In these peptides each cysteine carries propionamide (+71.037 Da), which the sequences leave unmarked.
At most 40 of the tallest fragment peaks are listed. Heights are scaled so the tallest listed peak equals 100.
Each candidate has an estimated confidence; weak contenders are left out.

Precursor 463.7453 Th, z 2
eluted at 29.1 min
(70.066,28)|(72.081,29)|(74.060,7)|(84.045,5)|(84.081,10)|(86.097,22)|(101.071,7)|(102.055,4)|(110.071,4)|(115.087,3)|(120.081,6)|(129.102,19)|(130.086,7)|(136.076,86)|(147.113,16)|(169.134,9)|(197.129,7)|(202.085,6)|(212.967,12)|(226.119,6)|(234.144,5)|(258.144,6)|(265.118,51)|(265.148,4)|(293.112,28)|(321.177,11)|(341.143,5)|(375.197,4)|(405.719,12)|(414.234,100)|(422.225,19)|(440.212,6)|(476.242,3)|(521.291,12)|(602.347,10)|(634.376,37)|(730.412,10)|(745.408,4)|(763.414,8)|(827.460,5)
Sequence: YELVTSSK
Est. probability: 0.99
Alternative assignments: none found
Modifications: none
Theoretical neutral mass: 925.4757 Da
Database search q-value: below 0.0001
Taxon: Bos taurus
Ions assigned: 72.081 -> Imm-V | 74.060 -> Imm-T | 84.045 -> Imm-E-18 | 84.081 -> Imm-K-17 | 86.097 -> Imm-L/I | 102.055 -> Imm-E | 129.102 -> y1-18 | 130.086 -> y1-17 | 136.076 -> Imm-Y | 147.113 -> y1 | 234.144 -> y2 | 265.118 -> a2 | 293.112 -> b2 | 321.177 -> y3 | 422.225 -> y4 | 521.291 -> y5 | 634.376 -> y6 | 745.408 -> y7-18 | 763.414 -> y7
Apparently also in the isolation window: VPQDVLQK (2+, m/z 463.77): 197.129 -> b2 | 440.212 -> b4 | 602.347 -> y5 | 730.412 -> y6 | 827.460 -> y7

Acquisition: The analysed material came from Bos taurus. Sample conditions: strain: German Holstein; material: kidney cortex and medulla; medium: total mixed ration, 15% crude protein. Peptides were generated by digestion with trypsin. Instrument used: Q Exactive HF.